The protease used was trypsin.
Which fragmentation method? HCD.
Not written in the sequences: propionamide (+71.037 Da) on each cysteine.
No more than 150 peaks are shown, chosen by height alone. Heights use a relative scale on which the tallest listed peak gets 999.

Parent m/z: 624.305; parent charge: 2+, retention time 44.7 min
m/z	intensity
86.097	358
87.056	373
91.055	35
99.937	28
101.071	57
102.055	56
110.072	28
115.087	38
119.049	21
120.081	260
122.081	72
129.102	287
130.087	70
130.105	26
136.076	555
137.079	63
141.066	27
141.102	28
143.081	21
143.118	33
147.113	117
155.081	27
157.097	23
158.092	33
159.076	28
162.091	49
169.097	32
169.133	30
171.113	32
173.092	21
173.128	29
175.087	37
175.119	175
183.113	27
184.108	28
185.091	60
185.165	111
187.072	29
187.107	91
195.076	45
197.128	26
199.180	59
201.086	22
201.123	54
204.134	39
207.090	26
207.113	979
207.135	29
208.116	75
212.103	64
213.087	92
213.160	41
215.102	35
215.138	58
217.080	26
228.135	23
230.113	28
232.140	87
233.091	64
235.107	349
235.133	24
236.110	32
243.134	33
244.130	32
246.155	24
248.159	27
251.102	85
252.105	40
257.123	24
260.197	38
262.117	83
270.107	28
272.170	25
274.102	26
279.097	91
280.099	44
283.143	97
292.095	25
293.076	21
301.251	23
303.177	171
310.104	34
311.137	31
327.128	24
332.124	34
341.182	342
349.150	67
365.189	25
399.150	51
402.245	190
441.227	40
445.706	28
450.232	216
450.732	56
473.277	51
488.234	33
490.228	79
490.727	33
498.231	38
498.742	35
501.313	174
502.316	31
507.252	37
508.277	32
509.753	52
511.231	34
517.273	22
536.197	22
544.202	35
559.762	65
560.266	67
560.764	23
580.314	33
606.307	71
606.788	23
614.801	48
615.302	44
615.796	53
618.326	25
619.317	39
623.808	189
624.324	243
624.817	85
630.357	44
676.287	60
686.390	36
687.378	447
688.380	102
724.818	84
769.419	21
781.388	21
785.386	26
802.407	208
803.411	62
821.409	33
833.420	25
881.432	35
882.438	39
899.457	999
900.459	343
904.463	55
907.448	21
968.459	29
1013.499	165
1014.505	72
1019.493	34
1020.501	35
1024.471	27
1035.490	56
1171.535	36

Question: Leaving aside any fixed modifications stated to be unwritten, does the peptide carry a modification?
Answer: No, none.

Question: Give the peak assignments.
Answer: 175.119 (y1 +R) | 232.140 (y2 +G) | 303.177 (y3 +A) | 402.245 (y4 +V) | 501.313 (y5 +V) | 630.357 (y6 +E) | 687.378 (y7 +G) | 802.407 (y8 +D) | 899.457 (y9 +P) | 450.232 (y9(2+)) | 1013.499 (y10 +N) | 507.252 (y10(2+)) | 235.107 (b2 +SF) | 349.150 (b3 +N) | 158.092 (y1-17) | 882.438 (y9-17) | 441.227 (y9-18(2+)) | 498.742 (y10-17(2+)) | 332.124 (b3-17) | 544.202 (b5-17) | 207.113 (a2) | 615.796 (prec-17(2+)) | 143.118 (internal VA-28) | 159.076 (internal GE-28) | 171.113 (internal VA) | 184.108 (internal NP-28) | 185.091 (internal PD-28) | 187.072 (internal GE) | 212.103 (internal NP) | 213.087 (internal PD) | 228.135 (internal VAG) | 262.117 (internal FN) | 270.107 (internal PDG) | 327.128 (internal NPD) | 399.150 (internal PDGE) | 87.056 (imm. N) | 102.055 (imm. E) | 120.081 (imm. F) | 208.116 (a2 13C) | 236.110 (b2 13C) | 450.732 (y9(2+) 13C) | 502.316 (y5 13C) | 688.380 (y7 13C) | 803.411 (y8 13C) | 900.459 (y9 13C) | 1014.505 (y10 13C)

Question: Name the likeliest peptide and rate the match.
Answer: SFNPDGEVVAGR (confident, 99%)